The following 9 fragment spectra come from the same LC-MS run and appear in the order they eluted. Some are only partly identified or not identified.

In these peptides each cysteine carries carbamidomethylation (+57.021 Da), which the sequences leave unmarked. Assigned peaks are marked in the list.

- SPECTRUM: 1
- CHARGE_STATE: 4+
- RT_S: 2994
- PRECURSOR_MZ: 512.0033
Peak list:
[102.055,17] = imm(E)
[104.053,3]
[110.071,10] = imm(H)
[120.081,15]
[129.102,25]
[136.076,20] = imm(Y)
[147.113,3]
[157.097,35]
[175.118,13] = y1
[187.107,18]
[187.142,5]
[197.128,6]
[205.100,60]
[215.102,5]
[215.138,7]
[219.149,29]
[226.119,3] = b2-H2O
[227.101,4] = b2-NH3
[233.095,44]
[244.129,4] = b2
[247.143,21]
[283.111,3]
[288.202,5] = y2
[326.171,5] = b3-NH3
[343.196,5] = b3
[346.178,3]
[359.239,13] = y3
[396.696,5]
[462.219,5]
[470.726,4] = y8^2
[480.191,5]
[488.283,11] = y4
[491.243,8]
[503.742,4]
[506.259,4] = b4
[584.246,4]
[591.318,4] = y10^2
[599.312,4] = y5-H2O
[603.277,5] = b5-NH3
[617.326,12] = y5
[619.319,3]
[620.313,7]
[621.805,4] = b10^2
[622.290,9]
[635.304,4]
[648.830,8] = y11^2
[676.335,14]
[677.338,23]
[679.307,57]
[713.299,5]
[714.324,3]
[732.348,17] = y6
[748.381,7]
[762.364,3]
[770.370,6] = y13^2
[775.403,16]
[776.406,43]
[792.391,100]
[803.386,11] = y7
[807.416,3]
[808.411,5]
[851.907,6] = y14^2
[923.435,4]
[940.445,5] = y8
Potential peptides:
* KDVYNEDKLHADEEALR 99%
Observed mass: 2043.984 Da | Order not fixed by the main ion series: K1-D2, N5-E6, K8-L9
Apparently also in the isolation window: TMLGMSQEK (2+), giving y1 147.113, b2 233.095, b3 346.178, y4 491.243, y6 679.307, y7 792.391, y8 923.435

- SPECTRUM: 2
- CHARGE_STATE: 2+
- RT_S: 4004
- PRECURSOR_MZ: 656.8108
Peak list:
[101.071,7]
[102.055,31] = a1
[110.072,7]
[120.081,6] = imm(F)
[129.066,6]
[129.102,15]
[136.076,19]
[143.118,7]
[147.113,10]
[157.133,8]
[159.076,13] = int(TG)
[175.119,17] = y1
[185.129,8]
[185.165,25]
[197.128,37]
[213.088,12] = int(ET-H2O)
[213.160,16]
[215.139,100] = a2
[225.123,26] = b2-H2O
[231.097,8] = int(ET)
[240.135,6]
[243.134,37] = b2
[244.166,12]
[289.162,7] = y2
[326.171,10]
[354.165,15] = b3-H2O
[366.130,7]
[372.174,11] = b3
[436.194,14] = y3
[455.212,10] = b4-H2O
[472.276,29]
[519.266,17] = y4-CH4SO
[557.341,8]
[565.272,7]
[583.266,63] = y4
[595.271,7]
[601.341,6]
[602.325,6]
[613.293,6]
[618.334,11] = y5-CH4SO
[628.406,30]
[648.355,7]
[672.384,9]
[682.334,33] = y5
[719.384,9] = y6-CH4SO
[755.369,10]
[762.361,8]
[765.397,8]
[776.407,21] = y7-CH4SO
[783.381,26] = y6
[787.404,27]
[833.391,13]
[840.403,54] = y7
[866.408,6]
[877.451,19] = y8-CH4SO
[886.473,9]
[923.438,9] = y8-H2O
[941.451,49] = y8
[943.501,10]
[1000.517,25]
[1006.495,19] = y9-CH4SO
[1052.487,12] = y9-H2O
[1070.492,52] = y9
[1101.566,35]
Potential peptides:
* EIETGTVFM(ox)NR 99%
Observed mass: 1311.607 Da | Order not fixed by the main ion series: E1-I2

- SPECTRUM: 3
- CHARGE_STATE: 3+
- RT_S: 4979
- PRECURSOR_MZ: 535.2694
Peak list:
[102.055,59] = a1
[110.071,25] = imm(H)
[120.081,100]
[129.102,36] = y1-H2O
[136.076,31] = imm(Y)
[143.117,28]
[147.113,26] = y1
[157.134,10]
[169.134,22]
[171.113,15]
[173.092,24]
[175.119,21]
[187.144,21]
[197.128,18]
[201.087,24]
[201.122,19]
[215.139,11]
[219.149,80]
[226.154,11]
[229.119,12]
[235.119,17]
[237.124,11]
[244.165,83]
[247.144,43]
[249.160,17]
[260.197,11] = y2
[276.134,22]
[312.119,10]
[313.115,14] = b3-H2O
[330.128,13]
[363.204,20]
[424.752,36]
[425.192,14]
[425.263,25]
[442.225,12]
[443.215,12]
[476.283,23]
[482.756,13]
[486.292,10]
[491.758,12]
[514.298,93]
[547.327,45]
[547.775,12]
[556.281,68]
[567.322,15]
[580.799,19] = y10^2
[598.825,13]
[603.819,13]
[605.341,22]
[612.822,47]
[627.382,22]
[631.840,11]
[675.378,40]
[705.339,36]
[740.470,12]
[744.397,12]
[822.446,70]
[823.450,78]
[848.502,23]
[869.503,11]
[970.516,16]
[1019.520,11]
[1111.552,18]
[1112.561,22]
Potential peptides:
* ENSLAALEHYSELK 60%
Observed mass: 1602.786 Da

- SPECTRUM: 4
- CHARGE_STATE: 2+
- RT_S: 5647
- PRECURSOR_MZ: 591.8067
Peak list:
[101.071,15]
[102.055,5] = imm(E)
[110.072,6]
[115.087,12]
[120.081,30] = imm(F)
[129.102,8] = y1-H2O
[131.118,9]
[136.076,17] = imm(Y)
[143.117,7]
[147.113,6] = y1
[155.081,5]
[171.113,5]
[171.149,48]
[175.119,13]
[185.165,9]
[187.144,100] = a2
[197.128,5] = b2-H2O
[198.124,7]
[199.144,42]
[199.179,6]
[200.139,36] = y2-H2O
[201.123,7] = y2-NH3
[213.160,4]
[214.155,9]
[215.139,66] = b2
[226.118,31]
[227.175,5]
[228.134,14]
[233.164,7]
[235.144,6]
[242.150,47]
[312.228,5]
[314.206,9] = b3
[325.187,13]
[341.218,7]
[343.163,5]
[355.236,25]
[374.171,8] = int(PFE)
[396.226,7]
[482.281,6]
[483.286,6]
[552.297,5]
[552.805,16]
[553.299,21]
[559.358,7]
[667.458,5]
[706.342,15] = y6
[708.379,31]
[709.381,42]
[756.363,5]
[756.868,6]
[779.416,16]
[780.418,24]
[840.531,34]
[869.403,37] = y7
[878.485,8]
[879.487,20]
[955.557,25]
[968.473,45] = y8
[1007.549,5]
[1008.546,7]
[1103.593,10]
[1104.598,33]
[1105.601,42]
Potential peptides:
* TLVYDPFEAK 90%
Observed mass: 1181.599 Da | Order not fixed by the main ion series: T1-L2, D5-A9
Apparently also in the isolation window: VVIQLLPQVAPEHVAR (3+), giving y1 175.119, b2 199.144, b3 312.228, y4 482.281, y6 708.379, y7 779.416, y8 878.485, y10 1103.593

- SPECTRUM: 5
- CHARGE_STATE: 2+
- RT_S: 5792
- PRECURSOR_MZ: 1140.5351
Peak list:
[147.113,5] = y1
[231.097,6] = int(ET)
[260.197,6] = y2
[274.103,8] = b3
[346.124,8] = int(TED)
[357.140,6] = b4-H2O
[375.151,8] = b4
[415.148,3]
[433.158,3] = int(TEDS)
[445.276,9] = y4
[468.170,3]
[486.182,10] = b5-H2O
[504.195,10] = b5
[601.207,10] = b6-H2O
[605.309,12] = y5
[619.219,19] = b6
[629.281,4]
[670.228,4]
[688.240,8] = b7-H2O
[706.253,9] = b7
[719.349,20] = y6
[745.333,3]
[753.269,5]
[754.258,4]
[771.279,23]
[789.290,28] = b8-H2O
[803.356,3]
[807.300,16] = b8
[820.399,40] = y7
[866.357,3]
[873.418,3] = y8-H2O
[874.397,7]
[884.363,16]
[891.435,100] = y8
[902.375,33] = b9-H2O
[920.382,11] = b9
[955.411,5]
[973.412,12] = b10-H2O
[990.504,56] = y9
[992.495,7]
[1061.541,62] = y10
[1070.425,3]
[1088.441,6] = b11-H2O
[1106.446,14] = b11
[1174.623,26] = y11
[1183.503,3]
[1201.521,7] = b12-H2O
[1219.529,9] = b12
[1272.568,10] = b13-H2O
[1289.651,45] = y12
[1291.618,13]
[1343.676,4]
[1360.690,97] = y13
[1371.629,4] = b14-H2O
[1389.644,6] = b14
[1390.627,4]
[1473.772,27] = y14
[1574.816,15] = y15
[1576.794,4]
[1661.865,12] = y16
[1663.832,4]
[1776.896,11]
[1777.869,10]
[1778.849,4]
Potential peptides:
* SGETEDSTIADLAVATNCGQIK 99%
Observed mass: 2279.056 Da | Order not fixed by the main ion series: S1-E3, G19-Q20

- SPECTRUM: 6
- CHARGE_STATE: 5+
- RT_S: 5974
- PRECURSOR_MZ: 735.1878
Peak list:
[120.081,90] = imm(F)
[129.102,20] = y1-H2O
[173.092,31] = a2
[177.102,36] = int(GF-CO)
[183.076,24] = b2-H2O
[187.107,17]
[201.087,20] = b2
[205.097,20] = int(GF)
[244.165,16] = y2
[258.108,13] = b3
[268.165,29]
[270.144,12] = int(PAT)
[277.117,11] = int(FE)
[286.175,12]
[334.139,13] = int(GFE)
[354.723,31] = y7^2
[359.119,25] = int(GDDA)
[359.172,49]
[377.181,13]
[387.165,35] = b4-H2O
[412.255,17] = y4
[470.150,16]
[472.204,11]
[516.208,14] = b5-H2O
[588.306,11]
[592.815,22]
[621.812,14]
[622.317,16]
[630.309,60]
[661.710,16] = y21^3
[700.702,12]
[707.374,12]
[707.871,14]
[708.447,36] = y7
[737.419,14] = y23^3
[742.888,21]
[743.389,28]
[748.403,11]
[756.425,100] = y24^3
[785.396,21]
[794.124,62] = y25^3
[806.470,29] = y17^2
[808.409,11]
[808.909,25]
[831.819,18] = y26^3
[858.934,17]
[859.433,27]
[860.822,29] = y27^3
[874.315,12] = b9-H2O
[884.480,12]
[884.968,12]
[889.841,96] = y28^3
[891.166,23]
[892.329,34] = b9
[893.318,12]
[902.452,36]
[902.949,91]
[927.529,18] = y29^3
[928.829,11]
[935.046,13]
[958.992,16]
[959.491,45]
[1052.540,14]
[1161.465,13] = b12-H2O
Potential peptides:
* EAGFEGDDAISSLLGNLDGAKPARPATPAAAPAKPAPK 90%
Observed mass: 3670.903 Da | Order not fixed by the main ion series: E1-A2, F4-A9, N16-L17, D18-K21, P22-A31, P32-K34, P35-A36, P37-K38

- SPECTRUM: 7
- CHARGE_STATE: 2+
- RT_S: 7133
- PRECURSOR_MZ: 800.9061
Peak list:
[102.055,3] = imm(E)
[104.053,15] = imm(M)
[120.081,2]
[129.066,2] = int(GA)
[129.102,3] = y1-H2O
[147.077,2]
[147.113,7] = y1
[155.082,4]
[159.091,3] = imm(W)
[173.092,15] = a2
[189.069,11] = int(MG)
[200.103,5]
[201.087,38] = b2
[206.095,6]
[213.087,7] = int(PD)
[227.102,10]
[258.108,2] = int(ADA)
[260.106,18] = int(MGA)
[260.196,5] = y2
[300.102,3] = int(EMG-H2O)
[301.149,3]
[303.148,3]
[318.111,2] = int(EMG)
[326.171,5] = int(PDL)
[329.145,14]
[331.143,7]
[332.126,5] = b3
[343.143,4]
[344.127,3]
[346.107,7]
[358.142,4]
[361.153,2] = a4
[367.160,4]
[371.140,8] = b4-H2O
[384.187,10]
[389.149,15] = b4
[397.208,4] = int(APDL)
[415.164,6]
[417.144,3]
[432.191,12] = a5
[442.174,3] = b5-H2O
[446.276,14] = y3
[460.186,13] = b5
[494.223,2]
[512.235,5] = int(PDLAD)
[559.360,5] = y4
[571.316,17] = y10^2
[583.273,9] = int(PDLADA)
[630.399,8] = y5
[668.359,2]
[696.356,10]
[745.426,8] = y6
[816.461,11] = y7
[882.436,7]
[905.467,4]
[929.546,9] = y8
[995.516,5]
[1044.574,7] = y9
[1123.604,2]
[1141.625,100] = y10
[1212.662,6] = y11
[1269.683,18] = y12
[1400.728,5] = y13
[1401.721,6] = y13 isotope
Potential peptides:
* AEMGAPDLADAIWLK 99%
Observed mass: 1599.798 Da | Order not fixed by the main ion series: A1-E2

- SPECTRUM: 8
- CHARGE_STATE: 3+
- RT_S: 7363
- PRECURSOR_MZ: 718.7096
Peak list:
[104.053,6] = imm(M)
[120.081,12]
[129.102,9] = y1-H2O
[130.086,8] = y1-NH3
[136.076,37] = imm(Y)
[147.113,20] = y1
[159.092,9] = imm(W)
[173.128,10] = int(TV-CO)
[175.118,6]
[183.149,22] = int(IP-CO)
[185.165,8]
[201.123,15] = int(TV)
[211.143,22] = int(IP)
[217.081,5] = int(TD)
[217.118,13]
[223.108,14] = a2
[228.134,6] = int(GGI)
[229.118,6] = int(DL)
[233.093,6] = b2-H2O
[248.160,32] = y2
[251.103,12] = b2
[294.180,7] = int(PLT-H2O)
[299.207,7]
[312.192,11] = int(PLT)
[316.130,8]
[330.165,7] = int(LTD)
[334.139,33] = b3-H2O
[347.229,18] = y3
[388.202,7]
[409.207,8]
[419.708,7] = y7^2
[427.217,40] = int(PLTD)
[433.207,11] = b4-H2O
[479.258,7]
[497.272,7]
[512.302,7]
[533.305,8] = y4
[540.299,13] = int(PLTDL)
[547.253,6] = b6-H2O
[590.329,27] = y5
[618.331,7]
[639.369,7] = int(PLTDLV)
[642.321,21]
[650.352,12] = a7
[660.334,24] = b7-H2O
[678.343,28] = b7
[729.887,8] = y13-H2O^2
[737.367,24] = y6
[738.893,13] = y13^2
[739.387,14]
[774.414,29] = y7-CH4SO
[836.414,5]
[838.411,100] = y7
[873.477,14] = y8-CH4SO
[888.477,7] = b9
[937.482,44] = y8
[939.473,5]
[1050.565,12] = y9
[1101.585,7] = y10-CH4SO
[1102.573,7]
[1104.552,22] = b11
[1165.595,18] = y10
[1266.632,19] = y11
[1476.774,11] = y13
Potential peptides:
* YSTVGGIPLTDLVTM(ox)GWVTK 99%
Observed mass: 2153.107 Da | Order not fixed by the main ion series: Y1-S2, T3-I7, P8-L9

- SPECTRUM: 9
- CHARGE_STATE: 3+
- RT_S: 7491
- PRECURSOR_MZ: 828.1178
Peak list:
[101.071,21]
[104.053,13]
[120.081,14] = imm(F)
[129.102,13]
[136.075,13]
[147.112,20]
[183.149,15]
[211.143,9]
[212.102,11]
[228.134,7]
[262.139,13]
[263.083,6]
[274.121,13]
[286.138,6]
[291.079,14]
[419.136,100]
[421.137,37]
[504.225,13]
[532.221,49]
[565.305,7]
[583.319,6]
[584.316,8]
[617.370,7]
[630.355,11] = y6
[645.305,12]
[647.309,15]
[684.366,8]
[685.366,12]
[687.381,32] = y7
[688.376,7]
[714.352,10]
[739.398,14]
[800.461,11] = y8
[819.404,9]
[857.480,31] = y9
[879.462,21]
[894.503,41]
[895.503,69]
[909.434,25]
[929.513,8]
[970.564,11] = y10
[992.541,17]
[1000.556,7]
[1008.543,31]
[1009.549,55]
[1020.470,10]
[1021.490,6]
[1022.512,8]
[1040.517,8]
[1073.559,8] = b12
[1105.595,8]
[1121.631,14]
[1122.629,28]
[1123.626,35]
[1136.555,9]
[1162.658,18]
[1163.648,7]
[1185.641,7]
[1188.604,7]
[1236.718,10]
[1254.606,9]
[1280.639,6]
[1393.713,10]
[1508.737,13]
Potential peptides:
* GLAFIDSAAAGVDPNLLGIGPVASTR 90%
Observed mass: 2481.332 Da | Order not fixed by the main ion series: G1-V12, D13-L16, P21-R26

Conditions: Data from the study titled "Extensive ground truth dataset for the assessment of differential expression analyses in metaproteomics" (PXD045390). Digestion protease: trypsin. The instrument in this experiment was Orbitrap Exploris 480; ions were fragmented by HCD.